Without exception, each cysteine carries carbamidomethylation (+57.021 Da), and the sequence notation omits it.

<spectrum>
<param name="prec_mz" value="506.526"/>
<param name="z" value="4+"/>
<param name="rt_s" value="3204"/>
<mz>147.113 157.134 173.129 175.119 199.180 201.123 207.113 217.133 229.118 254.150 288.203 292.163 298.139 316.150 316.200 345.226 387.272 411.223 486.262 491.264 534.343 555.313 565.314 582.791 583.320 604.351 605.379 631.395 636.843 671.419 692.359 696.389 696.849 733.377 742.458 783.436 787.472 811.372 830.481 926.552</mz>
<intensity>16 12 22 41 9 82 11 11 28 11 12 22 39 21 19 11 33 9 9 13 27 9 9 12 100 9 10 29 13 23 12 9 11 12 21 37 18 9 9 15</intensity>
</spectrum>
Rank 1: GVVHHEKETFLDPFVLR
How sure: very likely
PTMs: none
Formula: C94H143N25O25
Calculated mass: 2022.0687 Da
Explained intensity: 22%
Taxon: Homo sapiens
Residues whose order the peaks leave open: G1-F10, L11-D12
Assigned peaks: 175.119 y1; 288.203 y2; 387.272 y3; 534.343 y4; 631.395 y5; 316.200 y5++; 582.791 b10++; 696.849 b12++

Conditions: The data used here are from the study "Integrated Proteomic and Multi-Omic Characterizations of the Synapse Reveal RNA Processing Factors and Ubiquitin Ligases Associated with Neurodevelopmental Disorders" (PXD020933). The study's record names Homo sapiens and Mus musculus. PSD fractionation (sucrose/Triton/deoxycholate) or antibody immunoprecipitation from cortex lysate; SDS-PAGE, gel slices trypsin-digested, peptides extracted, stage-tip desalting; nanoLC (EASY-nLC1200) on Q Exactive Plus Orbitrap. Sample details: strain: hiPSC-derived induced neurons; material: induced neurons; time: 3 weeks; extract: postsynaptic density fraction. Enzymatic digestion was performed using trypsin. The method of fragmentation was HCD.